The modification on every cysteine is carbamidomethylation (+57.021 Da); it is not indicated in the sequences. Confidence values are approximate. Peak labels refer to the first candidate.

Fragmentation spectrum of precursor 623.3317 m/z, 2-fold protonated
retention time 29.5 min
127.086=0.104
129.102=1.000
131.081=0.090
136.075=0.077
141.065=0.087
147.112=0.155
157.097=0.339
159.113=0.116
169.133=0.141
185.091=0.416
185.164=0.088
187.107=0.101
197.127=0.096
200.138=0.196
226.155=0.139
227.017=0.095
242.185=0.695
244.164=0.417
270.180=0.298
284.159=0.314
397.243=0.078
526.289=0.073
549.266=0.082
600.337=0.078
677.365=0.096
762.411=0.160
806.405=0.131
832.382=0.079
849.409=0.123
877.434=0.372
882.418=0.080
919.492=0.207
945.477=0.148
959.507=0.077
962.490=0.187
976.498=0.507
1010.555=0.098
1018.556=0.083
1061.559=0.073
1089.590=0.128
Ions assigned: 129.102 = y1-H2O, 147.112 = y1, 157.097 = a2, 185.091 = b2, 226.155 = y2-H2O, 244.164 = y2, 284.159 = b3, 397.243 = b4, 526.289 = b5, 549.266 = y5, 832.382 = y7-NH3, 849.409 = y7, 962.490 = y8, 1061.559 = y9
Interpretation: SPVLEK(carb)SSMPK (medium, 80%)
Observed mass: 1244.649 Da

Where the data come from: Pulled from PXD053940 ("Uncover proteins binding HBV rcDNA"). Sample from Homo sapiens. Sample conditions: strain: HepG2-NTCP-K7; material: cell extract; time: 5 min; extract: streptavidin bead pull-down, urea elution. Proteolytic enzyme: trypsin. Note that the data were acquired on Orbitrap Exploris 480 with HCD fragmentation.